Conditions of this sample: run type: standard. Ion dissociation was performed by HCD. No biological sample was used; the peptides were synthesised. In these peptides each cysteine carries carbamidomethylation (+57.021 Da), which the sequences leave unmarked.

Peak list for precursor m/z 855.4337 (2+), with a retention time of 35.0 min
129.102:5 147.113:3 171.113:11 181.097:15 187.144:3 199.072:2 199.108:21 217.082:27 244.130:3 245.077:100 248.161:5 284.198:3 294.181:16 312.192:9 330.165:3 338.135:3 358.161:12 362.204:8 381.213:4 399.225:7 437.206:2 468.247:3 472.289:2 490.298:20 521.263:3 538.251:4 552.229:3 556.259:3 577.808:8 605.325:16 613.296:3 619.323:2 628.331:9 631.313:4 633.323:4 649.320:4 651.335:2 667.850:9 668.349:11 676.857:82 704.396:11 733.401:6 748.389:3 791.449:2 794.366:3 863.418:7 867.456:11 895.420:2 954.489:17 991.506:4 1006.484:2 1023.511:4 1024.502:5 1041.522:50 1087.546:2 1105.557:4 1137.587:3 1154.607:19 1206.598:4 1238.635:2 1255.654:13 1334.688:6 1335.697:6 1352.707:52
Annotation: [(129.102, "y1-H2O"), (147.113, "y1"), (171.113, "PT-CO internal"), (181.097, "PT-H2O internal"), (199.108, "PT internal"), (217.082, "a2"), (244.130, "DK internal"), (245.077, "b2"), (248.161, "y2"), (294.181, "IPT-H2O internal"), (312.192, "IPT internal"), (330.165, "a3"), (338.135, "SSY internal"), (358.161, "b3"), (362.204, "y3"), (399.225, "PTIS internal"), (437.206, "b4-H2O"), (472.289, "y4-H2O"), (490.298, "y4"), (521.263, "y9++"), (538.251, "b5-H2O"), (556.259, "b5"), (577.808, "y10++"), (605.325, "y5"), (619.323, "y11-H2O++"), (628.331, "y11++"), (649.320, "PTISSY internal"), (651.335, "b6-H2O"), (667.850, "y12-H2O++"), (668.349, "y12-NH3++"), (676.857, "y12++"), (704.396, "y6"), (733.401, "y13++"), (867.456, "y7"), (954.489, "y8"), (1023.511, "y9-H2O"), (1024.502, "y9-NH3"), (1041.522, "y9"), (1137.587, "y10-NH3"), (1154.607, "y10"), (1238.635, "y11-NH3"), (1255.654, "y11"), (1334.688, "y12-H2O"), (1335.697, "y12-H2O iso1"), (1352.707, "y12")]
Best hit: DEIPTISSYVDKNTK
Confidence: 99%
PTMs: none; Chemical formula: C74H120N18O28; Monoisotopic mass: 1708.8519 Da; Mass error: +0.5 ppm; Bond coverage: 13 of 14; Precursor neutral mass: 1708.853 Da